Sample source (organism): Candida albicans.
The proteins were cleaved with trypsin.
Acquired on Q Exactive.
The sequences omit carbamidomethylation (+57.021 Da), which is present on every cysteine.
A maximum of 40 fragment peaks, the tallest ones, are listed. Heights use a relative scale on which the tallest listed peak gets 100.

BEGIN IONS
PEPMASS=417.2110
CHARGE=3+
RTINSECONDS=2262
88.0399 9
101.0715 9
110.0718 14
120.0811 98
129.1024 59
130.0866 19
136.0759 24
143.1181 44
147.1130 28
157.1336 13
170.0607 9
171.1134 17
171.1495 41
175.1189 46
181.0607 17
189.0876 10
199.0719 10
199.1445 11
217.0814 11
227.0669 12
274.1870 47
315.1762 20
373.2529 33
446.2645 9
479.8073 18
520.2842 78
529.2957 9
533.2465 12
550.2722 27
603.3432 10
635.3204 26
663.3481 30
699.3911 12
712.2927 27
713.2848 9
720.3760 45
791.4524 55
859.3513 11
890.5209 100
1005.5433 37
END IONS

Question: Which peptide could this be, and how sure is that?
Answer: EDDVRDFVVR
Estimated probability: 0.99

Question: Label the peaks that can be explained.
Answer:
* 88.0399 = imm. D
* 120.0811 = imm. F
* 171.1495 = int VV-CO
* 175.1189 = y1+
* 199.1445 = int VV
* 217.0814 = a2+
* 227.0669 = b2-H2O+
* 274.1870 = y2+
* 373.2529 = y3+
* 712.2927 = b6-H2O+
* 791.4524 = y6+
* 859.3513 = b7-H2O+
* 890.5209 = y7+
* 1005.5433 = y8+